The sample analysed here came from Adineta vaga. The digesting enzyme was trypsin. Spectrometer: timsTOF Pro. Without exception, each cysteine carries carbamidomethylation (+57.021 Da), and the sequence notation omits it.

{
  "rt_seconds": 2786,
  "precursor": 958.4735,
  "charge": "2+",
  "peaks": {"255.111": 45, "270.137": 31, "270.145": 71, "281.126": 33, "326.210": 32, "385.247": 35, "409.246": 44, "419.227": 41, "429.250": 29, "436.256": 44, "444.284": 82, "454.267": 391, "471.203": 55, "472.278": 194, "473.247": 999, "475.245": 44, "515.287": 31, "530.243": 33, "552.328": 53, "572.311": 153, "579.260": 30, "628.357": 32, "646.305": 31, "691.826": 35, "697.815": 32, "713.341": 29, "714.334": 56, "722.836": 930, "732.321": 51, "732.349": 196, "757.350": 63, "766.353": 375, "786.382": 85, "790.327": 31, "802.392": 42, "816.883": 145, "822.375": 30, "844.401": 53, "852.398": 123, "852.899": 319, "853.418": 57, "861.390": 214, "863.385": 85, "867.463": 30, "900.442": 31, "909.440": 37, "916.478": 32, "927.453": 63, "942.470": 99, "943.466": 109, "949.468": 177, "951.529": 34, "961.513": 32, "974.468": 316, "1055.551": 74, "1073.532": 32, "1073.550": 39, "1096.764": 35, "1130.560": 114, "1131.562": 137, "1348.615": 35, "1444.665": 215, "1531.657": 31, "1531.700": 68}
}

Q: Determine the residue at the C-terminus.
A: Arginine, written R.

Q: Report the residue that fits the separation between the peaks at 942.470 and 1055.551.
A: For a gap of 113.081, the match is leucine or isoleucine (L/I), with residue mass 113.084.

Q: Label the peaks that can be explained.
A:
mz,ion
385.247,b4
444.284,a5
454.267,b5-H2O
471.203,internal-CVPN
472.278,b5
473.247,y4
572.311,y5
714.334,y6-H2O
722.836,y13^2
732.349,y6
757.350,y14-H2O^2
766.353,y14^2
786.382,b8
816.883,y15^2
852.398,y16^2
861.390,y7
942.470,b10
943.466,b10 iso1
949.468,prec-H2O^2
974.468,y8
1055.551,b11
1073.532,y9
1130.560,y10
1131.562,y10 iso1
1444.665,y13
1531.700,y14

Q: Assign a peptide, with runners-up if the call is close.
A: VIATSPGCGVIECVPNSR
Match probability: 0.99

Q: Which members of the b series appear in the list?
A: b4, b5, b8, b10 and b11.

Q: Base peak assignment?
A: Identity of m/z 473.247: y4 - the last 4 residues (PNSR), charge 1+.

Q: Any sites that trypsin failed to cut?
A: The peptide contains none.